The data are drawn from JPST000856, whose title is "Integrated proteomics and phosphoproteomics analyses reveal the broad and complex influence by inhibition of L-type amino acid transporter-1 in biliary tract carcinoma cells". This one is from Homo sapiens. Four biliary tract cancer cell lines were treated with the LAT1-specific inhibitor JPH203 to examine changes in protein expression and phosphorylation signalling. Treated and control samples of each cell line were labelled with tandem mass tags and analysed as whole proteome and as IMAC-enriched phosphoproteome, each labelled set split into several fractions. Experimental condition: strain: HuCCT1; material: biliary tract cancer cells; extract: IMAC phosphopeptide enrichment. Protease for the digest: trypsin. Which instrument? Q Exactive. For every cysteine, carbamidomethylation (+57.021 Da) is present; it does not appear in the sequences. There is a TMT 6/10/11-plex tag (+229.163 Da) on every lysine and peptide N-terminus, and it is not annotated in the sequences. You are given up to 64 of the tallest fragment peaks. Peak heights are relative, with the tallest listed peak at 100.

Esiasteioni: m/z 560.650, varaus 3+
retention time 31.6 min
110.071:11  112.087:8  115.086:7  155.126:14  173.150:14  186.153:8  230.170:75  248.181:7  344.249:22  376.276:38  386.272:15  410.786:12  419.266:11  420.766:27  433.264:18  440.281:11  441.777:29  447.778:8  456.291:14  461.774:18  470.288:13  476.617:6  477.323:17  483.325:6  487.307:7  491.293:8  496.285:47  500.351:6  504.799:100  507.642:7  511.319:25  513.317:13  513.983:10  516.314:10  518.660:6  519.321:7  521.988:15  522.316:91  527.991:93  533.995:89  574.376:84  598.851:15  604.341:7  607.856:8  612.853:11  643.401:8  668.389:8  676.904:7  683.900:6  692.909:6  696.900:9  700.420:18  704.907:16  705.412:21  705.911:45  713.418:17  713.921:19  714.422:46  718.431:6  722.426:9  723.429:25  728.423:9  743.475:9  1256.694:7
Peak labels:
- 376.28: y1+
- 477.32: y2+
- 574.38: y3+
- 386.27: b1+
- 441.78: b6++
- 470.29: b7++
- 643.40: y4-H3PO4+
- 700.42: y5-H3PO4+
- 598.85: y10-H3PO4++
- 440.28: b2-NH3+
- 511.32: b3-NH3+
- 433.26: b6-NH3++
- 461.77: b7-NH3++
- 504.80: b8-H3PO4++
- 500.35: a3+
- 527.99: precursor-H3PO4+++
- 112.09: imm R-NH3
- 230.17: cleaved tag
Top hit: RAAPTRGS[+79.9663]PTK (firm)
Modifications: phosphorylation on S8
Calculated monoisotopic mass: 1678.9285 Da
Bond coverage: 6 of 10
Species: Homo sapiens
Observed mass: 1678.928 Da
Residues whose order the peaks leave open: A2-R6